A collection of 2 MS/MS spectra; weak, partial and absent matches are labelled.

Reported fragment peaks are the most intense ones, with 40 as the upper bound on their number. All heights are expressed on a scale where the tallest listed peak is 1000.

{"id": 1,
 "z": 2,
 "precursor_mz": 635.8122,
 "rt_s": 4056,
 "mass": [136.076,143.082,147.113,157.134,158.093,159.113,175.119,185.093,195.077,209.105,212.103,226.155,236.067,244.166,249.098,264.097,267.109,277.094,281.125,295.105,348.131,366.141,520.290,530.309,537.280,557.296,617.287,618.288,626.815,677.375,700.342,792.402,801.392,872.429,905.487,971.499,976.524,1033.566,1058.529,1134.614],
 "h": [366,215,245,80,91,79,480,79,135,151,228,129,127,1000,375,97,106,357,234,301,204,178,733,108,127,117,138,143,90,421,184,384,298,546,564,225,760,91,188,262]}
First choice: (+42.01)-DHALDFGAVQR (80%); another sequence or form (20%)
Ion assignments:
y1: 175.119
y5: 530.309
y6: 677.375
y7: 792.402
y8: 905.487
y9: 976.524
y10++: 557.296
b2: 295.105
b3: 366.141
y1-NH3: 158.093
b2-H2O: 277.094
b3-H2O: 348.131
a2: 267.109
precursor-H2O++: 626.815

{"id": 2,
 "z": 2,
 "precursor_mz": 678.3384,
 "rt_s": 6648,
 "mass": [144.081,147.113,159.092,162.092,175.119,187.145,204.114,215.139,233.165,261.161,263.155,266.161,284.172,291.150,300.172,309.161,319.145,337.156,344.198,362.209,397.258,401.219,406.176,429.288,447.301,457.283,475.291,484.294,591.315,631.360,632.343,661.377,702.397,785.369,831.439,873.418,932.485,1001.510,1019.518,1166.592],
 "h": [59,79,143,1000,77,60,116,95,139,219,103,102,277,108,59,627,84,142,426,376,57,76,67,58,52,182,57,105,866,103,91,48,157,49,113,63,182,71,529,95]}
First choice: (+42.01)-FFSTEAFSLHK (80%); another sequence or form (20%)
Ion assignments:
y1: 147.113
y2: 284.172
y3: 397.258
y4: 484.294
y5: 631.360
y6: 702.397
y7: 831.439
y8: 932.485
y9: 1019.518
y10: 1166.592
b2: 337.156
y2-H2O: 266.161
y9-H2O: 1001.510
b2-H2O: 319.145
b3-H2O: 406.176
a1: 162.092
a2: 309.161

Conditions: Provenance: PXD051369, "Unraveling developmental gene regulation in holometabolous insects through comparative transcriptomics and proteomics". Derived from Bombyx mori. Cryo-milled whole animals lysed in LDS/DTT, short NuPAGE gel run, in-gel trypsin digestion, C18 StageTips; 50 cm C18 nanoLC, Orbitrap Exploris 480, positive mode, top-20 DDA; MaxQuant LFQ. Conditions of this sample: material: whole animal; time: pupa, day 3 post-pupation; stage: pupa. Digestion enzyme: trypsin. How were the spectra acquired? On Orbitrap Exploris 480, using HCD.